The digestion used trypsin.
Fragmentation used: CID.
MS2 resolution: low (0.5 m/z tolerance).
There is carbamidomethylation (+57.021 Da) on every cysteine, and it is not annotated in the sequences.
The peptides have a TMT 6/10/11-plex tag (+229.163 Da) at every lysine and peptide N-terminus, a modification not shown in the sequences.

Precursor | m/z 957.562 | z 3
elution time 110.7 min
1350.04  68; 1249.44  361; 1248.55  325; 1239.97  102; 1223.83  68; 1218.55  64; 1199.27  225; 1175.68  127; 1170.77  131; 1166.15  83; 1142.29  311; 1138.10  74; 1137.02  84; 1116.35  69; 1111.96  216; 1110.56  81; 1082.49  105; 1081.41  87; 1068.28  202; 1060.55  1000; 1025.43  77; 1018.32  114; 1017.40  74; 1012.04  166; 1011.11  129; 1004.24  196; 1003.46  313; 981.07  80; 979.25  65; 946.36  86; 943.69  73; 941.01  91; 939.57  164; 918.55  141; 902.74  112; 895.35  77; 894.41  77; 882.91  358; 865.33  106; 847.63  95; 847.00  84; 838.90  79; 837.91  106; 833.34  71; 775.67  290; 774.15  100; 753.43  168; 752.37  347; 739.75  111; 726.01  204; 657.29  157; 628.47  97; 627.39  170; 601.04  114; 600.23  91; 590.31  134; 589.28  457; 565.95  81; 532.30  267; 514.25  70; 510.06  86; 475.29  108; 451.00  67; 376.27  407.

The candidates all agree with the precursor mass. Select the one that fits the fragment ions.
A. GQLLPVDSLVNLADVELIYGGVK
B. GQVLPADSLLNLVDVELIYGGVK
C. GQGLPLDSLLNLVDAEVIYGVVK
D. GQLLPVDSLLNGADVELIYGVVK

Answer: B
Matched ions (b and y): 9 for A, 11 for B, 5 for C and 5 for D.

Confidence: very strong, 99%
Ion assignments: y1 = 376.27 | y2 = 475.29 | y3 = 532.30 | y4 = 589.28 | y5 = 752.37 | y6 = 865.33 | y16^2+ = 981.07 | b4 = 627.39 | b9 = 1110.56 | b10 = 1223.83 | b12^2+ = 726.01 | b13^2+ = 775.67 | b15^2+ = 882.91 | b17^2+ = 1003.46 | b18^2+ = 1060.55 | b22^2+ = 1248.55 | y4 M+1 = 590.31 | y5 M+1 = 753.43